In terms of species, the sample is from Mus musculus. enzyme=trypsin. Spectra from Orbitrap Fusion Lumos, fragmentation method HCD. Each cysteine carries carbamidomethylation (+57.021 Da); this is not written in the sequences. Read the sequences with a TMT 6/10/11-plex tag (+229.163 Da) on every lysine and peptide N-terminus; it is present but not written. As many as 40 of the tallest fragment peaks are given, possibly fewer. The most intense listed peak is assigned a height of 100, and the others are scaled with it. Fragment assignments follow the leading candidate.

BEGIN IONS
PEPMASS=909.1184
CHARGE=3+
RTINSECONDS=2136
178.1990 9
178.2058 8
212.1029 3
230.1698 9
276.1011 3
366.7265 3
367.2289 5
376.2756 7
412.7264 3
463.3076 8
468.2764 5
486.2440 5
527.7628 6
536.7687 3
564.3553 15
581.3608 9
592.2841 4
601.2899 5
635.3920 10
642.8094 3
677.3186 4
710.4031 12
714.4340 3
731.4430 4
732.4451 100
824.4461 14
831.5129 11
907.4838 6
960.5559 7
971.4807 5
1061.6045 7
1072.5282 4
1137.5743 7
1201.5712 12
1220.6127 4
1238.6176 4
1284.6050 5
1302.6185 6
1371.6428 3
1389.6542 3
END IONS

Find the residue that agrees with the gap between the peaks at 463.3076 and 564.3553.
The gap comes to 101.0477. The residue that fits is threonine (T), residue mass 101.0477.

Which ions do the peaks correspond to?
230.1698 -> cleaved tag | 276.1011 -> int M[+15.9949]Q | 366.7265 -> y5++ | 367.2289 -> b1 | 376.2756 -> y1 | 412.7264 -> b5++ | 463.3076 -> y2 | 468.2764 -> b2 | 486.2440 -> b6++ | 527.7628 -> b7-H2O++ | 536.7687 -> b7++ | 564.3553 -> y3 | 581.3608 -> b3 | 592.2841 -> b8-H2O++ | 601.2899 -> b8++ | 635.3920 -> y4 | 642.8094 -> b9-H2O++ | 710.4031 -> b4 | 714.4340 -> y5-H2O | 732.4451 -> y5 | 824.4461 -> b5 | 831.5129 -> y6 | 907.4838 -> b6-CH4SO | 960.5559 -> y7 | 971.4807 -> b6 | 1061.6045 -> y8 | 1072.5282 -> b7 | 1137.5743 -> b8-CH4SO | 1201.5712 -> b8 | 1238.6176 -> b9-CH4SO | 1284.6050 -> b9-H2O | 1302.6185 -> b9 | 1371.6428 -> b10-H2O | 1389.6542 -> b10

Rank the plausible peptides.
HTIENM[+15.9949]TETSM[+15.9949]QTEVPATSK
Chance of being right: 0.99

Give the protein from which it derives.
Cordon-bleu protein-like 1 (Cobll1, Q3UMF0), residues 851 to 870.